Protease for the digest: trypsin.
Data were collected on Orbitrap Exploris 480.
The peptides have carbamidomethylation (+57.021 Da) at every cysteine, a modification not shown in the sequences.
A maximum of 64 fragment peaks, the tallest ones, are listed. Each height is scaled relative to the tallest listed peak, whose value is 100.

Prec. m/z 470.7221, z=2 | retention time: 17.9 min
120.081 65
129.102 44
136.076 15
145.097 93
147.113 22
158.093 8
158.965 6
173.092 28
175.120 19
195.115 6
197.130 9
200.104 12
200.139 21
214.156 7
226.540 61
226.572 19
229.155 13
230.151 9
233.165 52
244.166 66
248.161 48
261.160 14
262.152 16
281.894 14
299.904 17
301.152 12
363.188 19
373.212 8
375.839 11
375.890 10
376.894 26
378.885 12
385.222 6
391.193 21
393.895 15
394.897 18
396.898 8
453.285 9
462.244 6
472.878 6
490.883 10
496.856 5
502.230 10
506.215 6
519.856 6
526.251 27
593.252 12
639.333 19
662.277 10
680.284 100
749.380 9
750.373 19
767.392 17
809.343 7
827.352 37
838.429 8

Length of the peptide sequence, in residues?
It has 8 residues.

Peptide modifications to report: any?
None to report.

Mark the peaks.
[(175.120, "y(1) +R"), (262.152, "y(2) +S"), (391.193, "y(3) +E"), (506.215, "y(4) +D"), (593.252, "y(5) +S"), (680.284, "y(6) +S"), (827.352, "y(7) +F"), (261.160, "b(2) +IF"), (158.093, "y(1)-17"), (662.277, "y(6)-18"), (809.343, "y(7)-18"), (233.165, "a(2)"), (120.081, "Imm-F")]

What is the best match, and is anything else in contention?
{"IFSSDESR": 0.99}
Probable co-eluting peptide: TAQIYDTK/2 at m/z 470.24, with y(1) 147.113, b(2) 173.092, y(2) 248.161, b(3) 301.152, y(3) 363.188, y(4) 526.251, y(5) 639.333, y(6) 767.392, y(7) 838.429